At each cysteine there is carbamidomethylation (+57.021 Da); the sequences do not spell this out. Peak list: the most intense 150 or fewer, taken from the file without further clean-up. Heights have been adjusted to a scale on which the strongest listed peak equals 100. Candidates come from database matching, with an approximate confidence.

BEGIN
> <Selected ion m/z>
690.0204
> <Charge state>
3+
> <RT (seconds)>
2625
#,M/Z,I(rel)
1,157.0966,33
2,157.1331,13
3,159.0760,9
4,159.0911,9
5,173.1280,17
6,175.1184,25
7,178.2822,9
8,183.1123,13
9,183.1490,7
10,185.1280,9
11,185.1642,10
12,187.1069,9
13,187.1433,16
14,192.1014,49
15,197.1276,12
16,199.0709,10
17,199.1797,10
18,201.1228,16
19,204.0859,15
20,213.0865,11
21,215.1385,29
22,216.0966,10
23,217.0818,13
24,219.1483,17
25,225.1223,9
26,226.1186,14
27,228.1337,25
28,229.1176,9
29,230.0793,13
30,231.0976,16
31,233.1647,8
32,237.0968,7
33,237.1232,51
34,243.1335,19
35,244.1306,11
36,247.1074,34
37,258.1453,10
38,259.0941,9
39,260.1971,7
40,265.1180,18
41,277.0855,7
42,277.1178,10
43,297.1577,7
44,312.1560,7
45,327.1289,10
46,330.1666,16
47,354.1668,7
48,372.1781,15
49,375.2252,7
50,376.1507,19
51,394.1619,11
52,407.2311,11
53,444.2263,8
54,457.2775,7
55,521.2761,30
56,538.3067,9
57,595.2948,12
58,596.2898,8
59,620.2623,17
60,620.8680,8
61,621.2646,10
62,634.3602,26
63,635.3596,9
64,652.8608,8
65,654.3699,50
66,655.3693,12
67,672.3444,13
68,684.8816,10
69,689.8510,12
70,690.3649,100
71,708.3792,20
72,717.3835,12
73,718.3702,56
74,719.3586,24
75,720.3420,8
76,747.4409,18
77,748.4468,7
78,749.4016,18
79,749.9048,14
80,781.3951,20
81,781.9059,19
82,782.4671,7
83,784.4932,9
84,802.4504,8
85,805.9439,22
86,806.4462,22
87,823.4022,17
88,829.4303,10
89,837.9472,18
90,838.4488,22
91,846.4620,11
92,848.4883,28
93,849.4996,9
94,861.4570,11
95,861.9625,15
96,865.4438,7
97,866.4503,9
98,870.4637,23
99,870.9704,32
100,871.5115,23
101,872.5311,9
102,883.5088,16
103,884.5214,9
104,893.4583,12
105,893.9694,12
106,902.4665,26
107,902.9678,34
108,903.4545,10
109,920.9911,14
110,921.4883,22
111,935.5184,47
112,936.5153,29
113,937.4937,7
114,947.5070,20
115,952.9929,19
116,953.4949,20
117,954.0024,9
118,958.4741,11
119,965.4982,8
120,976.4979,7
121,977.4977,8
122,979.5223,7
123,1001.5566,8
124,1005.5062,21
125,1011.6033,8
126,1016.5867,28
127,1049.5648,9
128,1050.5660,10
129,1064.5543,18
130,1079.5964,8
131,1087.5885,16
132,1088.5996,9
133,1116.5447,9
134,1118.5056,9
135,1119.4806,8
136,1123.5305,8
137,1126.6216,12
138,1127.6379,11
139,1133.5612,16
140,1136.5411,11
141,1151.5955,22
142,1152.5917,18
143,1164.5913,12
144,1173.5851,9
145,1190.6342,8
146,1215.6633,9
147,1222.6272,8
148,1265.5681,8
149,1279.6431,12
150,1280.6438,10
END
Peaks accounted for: 175.1184 -> y1 +R, 718.3702 -> y5, 846.4620 -> y6 +K, 947.5070 -> y7 +T, 538.3067 -> y8^2+ +K, 1190.6342 -> y9 +N[Deamidated], 837.9472 -> y13^2+, 902.4665 -> y14^2+ +E, 952.9929 -> y15^2+ +T, 265.1180 -> b2 +YT, 394.1619 -> b3 +E, 654.3699 -> y5-64, 782.4671 -> y6-64, 829.4303 -> y6-17, 883.5088 -> y7-64, 1011.6033 -> y8-64, 805.9439 -> y13-64^2+, 870.4637 -> y14-64^2+, 893.4583 -> y14-18^2+, 920.9911 -> y15-64^2+, 247.1074 -> b2-18, 376.1507 -> b3-18, 865.4438 -> b14-17^2+, 237.1232 -> a2, 354.1668 -> internal ELE-18, 372.1781 -> internal ELE, 159.0911 -> imm. W, 655.3693 -> y5-64 isotope, 806.4462 -> y13-64^2+ isotope, 838.4488 -> y13^2+ isotope, 870.9704 -> y14-64^2+ isotope, 902.9678 -> y14^2+ isotope, 921.4883 -> y15-64^2+ isotope, 953.4949 -> y15^2+ isotope, 954.0024 -> y15^2+ 2nd isotope
Match: YTELEELN[Deamidated]KTKPLWM[Oxidation]R
Reliability: good, 90%
Molecular formula: C93H146N22O29S
Precursor error: +2.3 ppm
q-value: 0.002
Residues the ladder does not order: L4-L7, P12-M15

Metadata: Proteins were proteolysed with trypsin. MS instrument: Orbitrap Fusion Lumos.